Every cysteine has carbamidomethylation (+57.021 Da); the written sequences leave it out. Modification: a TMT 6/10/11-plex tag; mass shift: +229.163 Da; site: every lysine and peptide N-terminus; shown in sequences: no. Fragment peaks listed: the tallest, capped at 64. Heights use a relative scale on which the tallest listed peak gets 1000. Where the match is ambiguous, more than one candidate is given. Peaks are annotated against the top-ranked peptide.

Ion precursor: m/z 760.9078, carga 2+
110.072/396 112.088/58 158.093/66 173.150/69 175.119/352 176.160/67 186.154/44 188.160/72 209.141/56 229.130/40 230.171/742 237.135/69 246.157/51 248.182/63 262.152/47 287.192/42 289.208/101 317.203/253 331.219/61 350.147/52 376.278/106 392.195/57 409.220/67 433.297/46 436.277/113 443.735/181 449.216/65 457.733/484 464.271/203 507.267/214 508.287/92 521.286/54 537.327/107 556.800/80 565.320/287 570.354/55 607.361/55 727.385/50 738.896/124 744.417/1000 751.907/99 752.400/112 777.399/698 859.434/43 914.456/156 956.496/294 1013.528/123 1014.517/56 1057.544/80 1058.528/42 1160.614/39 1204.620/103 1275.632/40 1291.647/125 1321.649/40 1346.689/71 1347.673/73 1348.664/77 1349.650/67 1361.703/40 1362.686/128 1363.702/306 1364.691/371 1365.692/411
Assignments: y1 175.119, y2 246.157, y3 409.220, y4 508.287, y5 607.361, y6 744.417, y8 956.496, y9 1057.544, y10 1204.620, b1 317.203, b2 464.271, b3 565.320, b5 777.399, b6 914.456, b6^2 457.733, b7 1013.528, b7^2 507.267, b8^2 556.800, b10 1346.689, y1-NH3 158.093, y2-NH3 229.130, y3-NH3 392.195, y6-NH3 727.385, a1 289.208, a2 436.277, a3 537.327, parent-H2O^2 751.907, parent-NH3^2 752.400, internal-HV-CO 209.141, internal-HV 237.135, internal-PDH 350.147, internal-PDHV 449.216, imm. H 110.072, imm. R-NH3 112.088, intact tag 230.171
Possible sequences: {"SFTPDHVVYAR": "99%"}
Formula: C67[13C]4H106N17[15N]O19
Theoretical neutral mass: 1519.7986 Da
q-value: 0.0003
Protein match: Caveolae-associated protein 1 (CAVIN1, Q6NZI2)
Residues: 300-310
Residues the ladder does not order: P4-D5

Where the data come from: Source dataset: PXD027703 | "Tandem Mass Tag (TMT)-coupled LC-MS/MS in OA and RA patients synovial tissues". Organism(s): Homo sapiens. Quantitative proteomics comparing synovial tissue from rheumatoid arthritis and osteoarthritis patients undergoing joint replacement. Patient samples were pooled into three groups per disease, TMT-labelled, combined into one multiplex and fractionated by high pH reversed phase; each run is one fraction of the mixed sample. Sample conditions: run type: fraction series; material: synovial tissue; mixed groups: rheumatoid arthritis pools and osteoarthritis pools; extract: high pH reversed-phase peptide fraction. Cleaved with trypsin. Tandem mass spectra were obtained on Q Exactive by means of HCD fragmentation.